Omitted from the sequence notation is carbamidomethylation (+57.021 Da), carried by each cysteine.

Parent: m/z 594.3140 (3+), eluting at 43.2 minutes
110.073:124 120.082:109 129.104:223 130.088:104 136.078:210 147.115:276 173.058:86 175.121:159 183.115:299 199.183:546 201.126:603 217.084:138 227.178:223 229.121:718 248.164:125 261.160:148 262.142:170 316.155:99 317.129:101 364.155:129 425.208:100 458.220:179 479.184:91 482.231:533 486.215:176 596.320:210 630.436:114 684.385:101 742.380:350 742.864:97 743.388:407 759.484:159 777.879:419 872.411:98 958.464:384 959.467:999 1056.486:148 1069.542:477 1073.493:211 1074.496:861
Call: LLAGYGHPEMGHMLVR
Estimated confidence: tentative, 60%
Close rivals: nothing close
Observed mass: 1779.920 Da
Annotation:
ion	m/z
H immonium	110.073
Y immonium	136.078
y1	175.121
a2	199.183
b2	227.178
y14^2+	777.879
y9	1069.542

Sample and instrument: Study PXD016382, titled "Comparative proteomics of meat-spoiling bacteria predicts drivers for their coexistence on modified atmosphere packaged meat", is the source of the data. Cleaved with trypsin. Instrument: Q Exactive HF-X (fragmentation by HCD).